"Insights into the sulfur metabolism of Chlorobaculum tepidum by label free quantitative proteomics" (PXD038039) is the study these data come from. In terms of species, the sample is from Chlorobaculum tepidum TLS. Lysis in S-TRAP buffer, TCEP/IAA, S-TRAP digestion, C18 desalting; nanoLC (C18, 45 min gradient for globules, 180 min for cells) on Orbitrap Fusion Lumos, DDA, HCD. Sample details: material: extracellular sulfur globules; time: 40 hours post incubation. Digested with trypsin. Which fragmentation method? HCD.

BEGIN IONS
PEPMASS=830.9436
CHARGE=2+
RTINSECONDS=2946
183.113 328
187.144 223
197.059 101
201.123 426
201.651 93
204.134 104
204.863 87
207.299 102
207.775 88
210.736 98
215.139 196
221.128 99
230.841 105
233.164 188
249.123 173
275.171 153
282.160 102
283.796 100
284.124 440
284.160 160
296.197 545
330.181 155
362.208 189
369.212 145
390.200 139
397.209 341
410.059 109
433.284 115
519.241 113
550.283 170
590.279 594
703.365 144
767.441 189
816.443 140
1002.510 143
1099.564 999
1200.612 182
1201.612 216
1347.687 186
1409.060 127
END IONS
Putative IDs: {"VTIFTPADLIAEDAGK": "99%"}
Formula: C75H121N17O25
Calculated monoisotopic mass: 1659.8720 Da
Bonds covered: 12 of 15
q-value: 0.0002
Measured neutral mass: 1659.873 Da
Stretches of unproven order: V1-T2, A7-D8, G15-K16
Fragment matches:
183.113 → b2-H2O
187.144 → int TI-CO
201.123 → b2
204.134 → y2
215.139 → int TI
221.128 → int FT-CO
249.123 → int FT
275.171 → y3
284.124 → int PAD
296.197 → b3-H2O
362.208 → int TIF
390.200 → y4
397.209 → int PADL
519.241 → y5
550.283 → y11^2+
590.279 → y6
703.365 → y7
816.443 → y8
1002.510 → y10
1099.564 → y11
1200.612 → y12
1201.612 → y12 iso1
1347.687 → y13